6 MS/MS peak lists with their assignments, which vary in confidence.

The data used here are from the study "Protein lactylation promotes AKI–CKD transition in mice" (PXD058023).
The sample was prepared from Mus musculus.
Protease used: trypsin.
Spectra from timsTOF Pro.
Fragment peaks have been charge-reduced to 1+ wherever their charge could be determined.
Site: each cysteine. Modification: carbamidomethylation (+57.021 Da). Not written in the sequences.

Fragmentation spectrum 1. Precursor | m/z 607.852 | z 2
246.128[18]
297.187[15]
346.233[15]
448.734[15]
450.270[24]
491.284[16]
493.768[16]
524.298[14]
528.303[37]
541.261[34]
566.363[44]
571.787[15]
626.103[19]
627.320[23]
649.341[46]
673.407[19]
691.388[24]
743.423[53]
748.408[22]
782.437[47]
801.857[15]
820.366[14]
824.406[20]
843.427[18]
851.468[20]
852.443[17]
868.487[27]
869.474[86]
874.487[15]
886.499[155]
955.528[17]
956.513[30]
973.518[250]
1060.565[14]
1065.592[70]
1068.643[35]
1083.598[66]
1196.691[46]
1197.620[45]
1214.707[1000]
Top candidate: LKPQVSESK[+86.0368]L (very likely)
Share of listed intensity explained: 30% | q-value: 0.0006 | Stretches of unproven order: L1-K2, P3-Q4, S6-E7
Annotated peaks: 346.23 -> y2, 450.27 -> b4-NH3, 541.26 -> int(PQVSE), 566.36 -> b5, 649.34 -> y5, 748.41 -> y6, 782.44 -> b7, 851.47 -> b8-H2O, 852.44 -> b8-NH3, 869.47 -> b8, 973.52 -> y8, 1065.59 -> b9-H2O, 1083.60 -> b9

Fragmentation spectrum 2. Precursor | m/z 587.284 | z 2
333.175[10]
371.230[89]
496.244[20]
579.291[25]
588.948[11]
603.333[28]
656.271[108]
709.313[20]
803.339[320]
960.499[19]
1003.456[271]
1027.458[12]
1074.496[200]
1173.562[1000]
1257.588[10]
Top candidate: VAK[+72.0211]FCYADK (very likely)
Share of listed intensity explained: 95% | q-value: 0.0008 | Stretches of unproven order: A7-D8
Annotated peaks: 333.18 -> y3, 371.23 -> b3, 496.24 -> y4, 656.27 -> y5, 803.34 -> y6, 1003.46 -> y7, 1027.46 -> b8, 1074.50 -> y8, 1173.56 -> precursor

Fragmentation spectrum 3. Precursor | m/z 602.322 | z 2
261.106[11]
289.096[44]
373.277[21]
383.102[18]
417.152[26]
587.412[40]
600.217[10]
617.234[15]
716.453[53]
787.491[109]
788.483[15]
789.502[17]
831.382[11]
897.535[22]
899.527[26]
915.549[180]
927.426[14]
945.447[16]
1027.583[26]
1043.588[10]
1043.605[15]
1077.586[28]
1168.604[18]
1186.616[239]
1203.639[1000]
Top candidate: CQQAEK[+86.0368]ILK (very likely)
Share of listed intensity explained: 78% | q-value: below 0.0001 | Stretches of unproven order: I7-K9
Annotated peaks: 289.10 -> b2, 373.28 -> y3, 417.15 -> b3, 587.41 -> y4, 617.23 -> b5, 716.45 -> y5, 787.49 -> y6, 897.54 -> y7-H2O, 915.55 -> y7, 927.43 -> b7-NH3, 1043.61 -> y8, 1203.64 -> precursor

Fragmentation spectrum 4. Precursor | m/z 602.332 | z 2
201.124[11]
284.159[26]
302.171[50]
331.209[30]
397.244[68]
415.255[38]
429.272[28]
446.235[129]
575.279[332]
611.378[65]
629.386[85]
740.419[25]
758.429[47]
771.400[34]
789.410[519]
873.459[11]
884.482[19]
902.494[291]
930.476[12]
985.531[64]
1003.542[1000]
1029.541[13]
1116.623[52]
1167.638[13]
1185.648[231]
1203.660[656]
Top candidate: SITLK[+86.0368]EDGVR (very likely)
Share of listed intensity explained: 94% | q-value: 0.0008 | Specificity: one end was not made by the enzyme | Stretches of unproven order: none
Annotated peaks: 201.12 -> b2, 284.16 -> b3-H2O, 302.17 -> b3, 331.21 -> y3, 397.24 -> b4-H2O, 415.26 -> b4, 429.27 -> int(TLK[+86.0368]), 446.24 -> y4, 575.28 -> y5, 611.38 -> b5-H2O, 629.39 -> b5, 740.42 -> b6-H2O, 758.43 -> b6, 771.40 -> y6-H2O, 789.41 -> y6, 873.46 -> b7, 884.48 -> y7-H2O, 902.49 -> y7, 930.48 -> b8, 985.53 -> y8-H2O, 1003.54 -> y8, 1029.54 -> b9, 1116.62 -> y9, 1203.66 -> precursor

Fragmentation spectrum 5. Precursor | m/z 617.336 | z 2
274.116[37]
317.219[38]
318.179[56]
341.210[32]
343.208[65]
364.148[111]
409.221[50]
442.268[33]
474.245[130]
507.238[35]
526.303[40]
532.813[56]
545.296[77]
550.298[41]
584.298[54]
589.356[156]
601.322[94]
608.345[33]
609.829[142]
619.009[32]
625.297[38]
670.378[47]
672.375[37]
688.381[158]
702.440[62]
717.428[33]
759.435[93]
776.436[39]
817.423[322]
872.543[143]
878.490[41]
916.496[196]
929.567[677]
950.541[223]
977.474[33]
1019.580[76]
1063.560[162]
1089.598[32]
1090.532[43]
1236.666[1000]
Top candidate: GLFVEK[+86.0368]MPAR (very likely)
Share of listed intensity explained: 24% | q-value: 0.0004 | Stretches of unproven order: G1-L2, P8-R10
Annotated peaks: 318.18 -> b3, 343.21 -> y3, 409.22 -> y6++, 474.25 -> y4, 688.38 -> y5, 817.42 -> y6, 916.50 -> y7, 1063.56 -> y8

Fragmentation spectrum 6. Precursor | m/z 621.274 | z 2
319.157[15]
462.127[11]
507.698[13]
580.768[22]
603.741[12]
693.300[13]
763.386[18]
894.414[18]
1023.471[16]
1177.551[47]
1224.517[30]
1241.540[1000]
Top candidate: M[+15.9949]AEMK[+86.0368]TEDGK (toss-up)
Annotated peaks: 319.16 -> y3, 693.30 -> b5, 763.39 -> y6, 894.41 -> y7, 1023.47 -> y8, 1241.54 -> precursor